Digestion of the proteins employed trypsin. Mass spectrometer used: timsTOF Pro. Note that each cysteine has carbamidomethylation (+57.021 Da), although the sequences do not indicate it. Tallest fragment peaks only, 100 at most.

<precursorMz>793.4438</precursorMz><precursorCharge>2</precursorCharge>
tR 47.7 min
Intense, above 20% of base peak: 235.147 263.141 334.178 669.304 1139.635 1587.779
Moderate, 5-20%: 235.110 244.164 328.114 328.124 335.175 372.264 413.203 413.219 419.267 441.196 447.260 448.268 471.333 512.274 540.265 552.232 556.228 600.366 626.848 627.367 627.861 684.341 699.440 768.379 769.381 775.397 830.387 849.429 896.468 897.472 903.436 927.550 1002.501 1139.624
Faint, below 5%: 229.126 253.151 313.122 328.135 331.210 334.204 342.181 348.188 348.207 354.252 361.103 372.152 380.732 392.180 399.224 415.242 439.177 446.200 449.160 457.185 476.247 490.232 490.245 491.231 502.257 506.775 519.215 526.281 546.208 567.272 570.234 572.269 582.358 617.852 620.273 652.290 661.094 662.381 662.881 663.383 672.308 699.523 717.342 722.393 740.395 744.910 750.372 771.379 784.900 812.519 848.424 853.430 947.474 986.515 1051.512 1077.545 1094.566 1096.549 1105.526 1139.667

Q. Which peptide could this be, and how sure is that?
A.
1. VYALPDDLVEVKPK 99%

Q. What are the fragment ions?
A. y2 at 244.164, y3 at 372.264, y4 at 471.333, y5 at 600.366, y6 at 699.440, y7 at 812.519, y8 at 927.550, y10 at 1139.635, y12++ at 662.381, b2 at 263.141, b3 at 334.178, b4 at 447.260, b9 at 986.515, y3-H2O at 354.252, y5-H2O at 582.358, y11-H2O++ at 617.852, a2 at 235.147, a4 at 419.267, internal-PDD at 328.114, internal-LPDD at 441.196, internal-PDDLV at 540.265, internal-PDDLVE at 669.304, y12++ M+1 at 662.881, y12++ M+2 at 663.383

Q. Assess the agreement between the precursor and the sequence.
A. The computed m/z is 793.4454; the error is therefore -2.1 ppm.

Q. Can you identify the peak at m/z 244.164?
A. m/z 244.164 is labelled y2, which refers to the last 2 residues (PK), charge 1+.